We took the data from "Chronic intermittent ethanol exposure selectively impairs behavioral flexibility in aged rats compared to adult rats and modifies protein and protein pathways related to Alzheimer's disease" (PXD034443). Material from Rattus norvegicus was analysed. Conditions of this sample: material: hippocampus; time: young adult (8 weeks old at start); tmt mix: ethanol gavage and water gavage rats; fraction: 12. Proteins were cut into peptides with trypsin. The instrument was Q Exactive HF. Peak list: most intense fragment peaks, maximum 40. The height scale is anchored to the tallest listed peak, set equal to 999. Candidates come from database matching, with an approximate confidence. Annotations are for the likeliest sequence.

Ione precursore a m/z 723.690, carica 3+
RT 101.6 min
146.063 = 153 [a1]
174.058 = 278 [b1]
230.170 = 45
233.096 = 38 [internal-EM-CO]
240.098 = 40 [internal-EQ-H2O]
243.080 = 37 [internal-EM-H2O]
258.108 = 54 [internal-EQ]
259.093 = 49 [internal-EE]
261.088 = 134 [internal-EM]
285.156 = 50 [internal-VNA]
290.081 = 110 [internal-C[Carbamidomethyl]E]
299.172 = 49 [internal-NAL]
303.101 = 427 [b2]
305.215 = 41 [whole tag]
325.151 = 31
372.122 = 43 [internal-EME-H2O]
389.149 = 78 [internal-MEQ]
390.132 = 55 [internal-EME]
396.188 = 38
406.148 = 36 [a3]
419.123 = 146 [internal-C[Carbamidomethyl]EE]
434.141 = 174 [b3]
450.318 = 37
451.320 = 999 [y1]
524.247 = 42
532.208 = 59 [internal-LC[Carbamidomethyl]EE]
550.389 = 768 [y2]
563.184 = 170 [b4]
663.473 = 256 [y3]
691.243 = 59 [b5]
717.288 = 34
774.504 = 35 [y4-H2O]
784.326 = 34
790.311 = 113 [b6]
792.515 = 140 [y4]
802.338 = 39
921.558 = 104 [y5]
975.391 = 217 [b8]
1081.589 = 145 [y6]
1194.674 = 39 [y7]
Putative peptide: [Acetyl]-MEMEQVNALC[Carbamidomethyl]EELVK[TMTpro], almost certain
Elemental formula: C85[13C]7H154N20[15N]2O31S3
Monoisotopic mass: 2168.0488 Da
Share of listed intensity explained: 94%
Bond coverage: 13 of 14
Precursor neutral mass: 2168.048 Da